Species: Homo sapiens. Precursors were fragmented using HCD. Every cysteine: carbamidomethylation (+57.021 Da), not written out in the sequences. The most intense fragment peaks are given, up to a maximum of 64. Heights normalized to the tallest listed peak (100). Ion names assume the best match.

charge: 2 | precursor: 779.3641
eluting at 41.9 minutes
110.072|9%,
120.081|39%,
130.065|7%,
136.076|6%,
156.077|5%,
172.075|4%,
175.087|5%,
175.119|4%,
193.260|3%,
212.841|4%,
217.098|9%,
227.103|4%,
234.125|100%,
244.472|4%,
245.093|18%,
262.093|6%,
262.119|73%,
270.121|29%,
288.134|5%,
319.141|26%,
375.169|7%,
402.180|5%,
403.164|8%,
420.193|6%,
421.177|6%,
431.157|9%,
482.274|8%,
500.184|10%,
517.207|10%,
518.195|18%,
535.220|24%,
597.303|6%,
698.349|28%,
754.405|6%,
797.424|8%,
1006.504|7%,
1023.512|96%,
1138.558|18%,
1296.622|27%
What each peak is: 270.121: y2, 482.274: y4, 597.303: y5, 698.349: y6, 797.424: y7, 1023.512: y9, 1138.558: y10, 1296.622: y12, 262.119: b2, 319.141: b3, 420.193: b4, 535.220: b5, 1006.504: y9-NH3, 245.093: b2-NH3, 402.180: b4-H2O, 403.164: b4-NH3, 517.207: b5-H2O, 518.195: b5-NH3, 234.125: a2, 227.103: int. PE, 421.177: int. FGTD, 110.072: Imm-H, 120.081: Imm-F
Possible sequences:
1. NFGTDPEVTDLVHN [99%]
Modifications: none
Calculated mass: 1556.7107 Da
Precursor error: +1.9 ppm
Protein match: Carboxypeptidase D (CPD, O75976)
Species: Homo sapiens
Neutral mass: 1556.714 Da
Residues whose order the peaks leave open: N1-F2, P6-E7, L11-V12, H13-N14